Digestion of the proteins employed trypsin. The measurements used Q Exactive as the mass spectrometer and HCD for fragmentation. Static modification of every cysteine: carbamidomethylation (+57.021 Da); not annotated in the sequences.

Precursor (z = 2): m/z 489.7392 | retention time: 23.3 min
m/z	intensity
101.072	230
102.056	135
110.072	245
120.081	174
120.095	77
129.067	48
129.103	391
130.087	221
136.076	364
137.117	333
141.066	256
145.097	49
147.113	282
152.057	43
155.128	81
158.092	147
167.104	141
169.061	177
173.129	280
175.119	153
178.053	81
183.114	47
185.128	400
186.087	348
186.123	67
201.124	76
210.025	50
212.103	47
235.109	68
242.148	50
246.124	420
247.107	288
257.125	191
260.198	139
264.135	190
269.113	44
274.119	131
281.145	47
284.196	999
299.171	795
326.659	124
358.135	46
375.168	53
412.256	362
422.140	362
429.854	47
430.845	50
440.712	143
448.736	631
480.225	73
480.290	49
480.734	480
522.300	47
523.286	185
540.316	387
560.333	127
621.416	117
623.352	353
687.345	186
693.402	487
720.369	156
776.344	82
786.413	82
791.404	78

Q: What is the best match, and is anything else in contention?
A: QYM[+15.9949]QLGGR[+10.0083]
Confidence: 0.99

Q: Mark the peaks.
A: 299.17 is y3+, 480.73 is parent-H2O++, 185.13 is y1+, 540.32 is y5+, 136.08 is Imm-Y, 422.14 is b3-NH3+, 412.26 is y4+, 623.35 is y6-CH4SO+, 101.07 is a1+, 264.14 is a2+, 687.35 is y6+, 523.29 is y5-NH3+, 274.12 is b2-H2O+, 776.34 is b7-H2O+, 786.41 is y7-CH4SO+, 375.17 is b3-CH4SO+, 242.15 is y2+

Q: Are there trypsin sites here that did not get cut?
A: Zero.